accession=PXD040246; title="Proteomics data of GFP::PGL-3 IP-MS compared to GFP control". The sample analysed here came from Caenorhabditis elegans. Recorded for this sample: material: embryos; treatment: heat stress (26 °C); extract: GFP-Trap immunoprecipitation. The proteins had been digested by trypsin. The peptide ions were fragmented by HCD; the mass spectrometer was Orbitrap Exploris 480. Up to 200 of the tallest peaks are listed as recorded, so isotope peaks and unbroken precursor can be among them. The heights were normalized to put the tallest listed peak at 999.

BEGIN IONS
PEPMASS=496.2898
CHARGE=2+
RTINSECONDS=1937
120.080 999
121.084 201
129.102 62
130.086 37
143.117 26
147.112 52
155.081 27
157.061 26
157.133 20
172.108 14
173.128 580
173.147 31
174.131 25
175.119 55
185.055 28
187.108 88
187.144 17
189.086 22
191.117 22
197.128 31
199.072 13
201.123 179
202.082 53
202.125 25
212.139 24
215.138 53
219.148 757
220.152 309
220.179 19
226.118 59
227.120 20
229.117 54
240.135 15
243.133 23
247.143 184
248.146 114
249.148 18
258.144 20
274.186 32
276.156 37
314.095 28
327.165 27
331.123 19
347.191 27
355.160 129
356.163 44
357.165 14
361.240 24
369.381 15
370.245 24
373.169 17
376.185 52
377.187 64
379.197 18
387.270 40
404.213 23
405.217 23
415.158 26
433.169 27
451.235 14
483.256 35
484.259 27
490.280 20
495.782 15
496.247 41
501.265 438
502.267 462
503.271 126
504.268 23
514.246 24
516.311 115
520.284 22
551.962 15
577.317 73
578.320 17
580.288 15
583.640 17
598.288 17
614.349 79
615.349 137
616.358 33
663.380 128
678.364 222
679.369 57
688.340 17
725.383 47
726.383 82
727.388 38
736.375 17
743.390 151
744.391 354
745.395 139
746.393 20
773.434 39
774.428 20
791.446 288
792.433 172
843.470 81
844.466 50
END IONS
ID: SLLTSETLK
Chance of being right: 0.85
Mods: none | Monoisotopic mass: 990.5597 Da | Matched intensity: 20% | Bond coverage: 6 of 8 | Measured neutral mass: 990.565 Da
Matched peaks: y1 = 147.112, y3 = 361.240, y4 = 490.280, y5 = 577.317, y6 = 678.364, y7 = 791.446, b2 = 201.123, y1-H2O = 129.102, y1-NH3 = 130.086, y7-H2O = 773.434, y7-NH3 = 774.428, a2 = 173.128, a2 13C = 174.131, b2 13C = 202.125, y5 13C = 578.320, y6 13C = 679.369